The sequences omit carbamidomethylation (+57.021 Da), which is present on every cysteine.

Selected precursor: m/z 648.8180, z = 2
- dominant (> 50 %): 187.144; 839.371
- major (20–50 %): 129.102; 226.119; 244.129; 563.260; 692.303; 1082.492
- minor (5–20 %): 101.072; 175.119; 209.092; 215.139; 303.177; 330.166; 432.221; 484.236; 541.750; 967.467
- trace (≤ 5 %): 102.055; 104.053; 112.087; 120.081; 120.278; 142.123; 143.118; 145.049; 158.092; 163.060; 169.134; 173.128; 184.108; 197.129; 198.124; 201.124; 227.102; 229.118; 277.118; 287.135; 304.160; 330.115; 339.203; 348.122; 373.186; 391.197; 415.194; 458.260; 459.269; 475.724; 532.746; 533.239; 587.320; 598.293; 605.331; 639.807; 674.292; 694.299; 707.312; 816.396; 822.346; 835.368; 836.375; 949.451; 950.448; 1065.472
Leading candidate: TLDKFEMQER
Certainty: almost certain
Modifications: none | Molecular formula: C55H89N15O19S | Monoisotopic mass: 1295.6180 Da | Error: +2.7 ppm | Intensity explained: 76% | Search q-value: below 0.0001 | From protein: Phototropin (PHOT, Q8LPD9) | Location: 434-443 | Organism: Chlamydomonas reinhardtii
What each peak is: 101.07 immonium Q | 102.06 immonium E | 104.05 immonium M | 112.09 immonium R-NH3 | 120.08 immonium F | 158.09 y1-NH3 | 175.12 y1 | 187.14 a2 | 197.13 b2-H2O | 201.12 int LD-CO | 215.14 b2 | 229.12 int LD | 244.13 int DK | 277.12 int FE | 287.14 y2-NH3 | 304.16 y2 | 330.17 b3 | 391.20 int DKF | 415.19 y3-NH3 | 432.22 y3 | 458.26 b4 | 475.72 y7-NH3(2+) | 484.24 y7(2+) | 532.75 y8-H2O(2+) | 533.24 y8-NH3(2+) | 541.75 y8(2+) | 563.26 y4 | 587.32 b5-H2O | 598.29 y9(2+) | 605.33 b5 | 639.81 p-H2O(2+) | 674.29 y5-H2O | 692.30 y5 | 822.35 y6-NH3 | 839.37 y6 | 949.45 y7-H2O | 950.45 y7-NH3 | 967.47 y7 | 1065.47 y8-NH3 | 1082.49 y8

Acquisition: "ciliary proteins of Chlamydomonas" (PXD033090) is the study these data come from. Species sampled: Chlamydomonas reinhardtii. The sample: strain: 21gr (CC-1690, mt+); genotype: wild type; material: cilia. The protease used was trypsin. MS instrument: Q Exactive HF | fragmentation: HCD.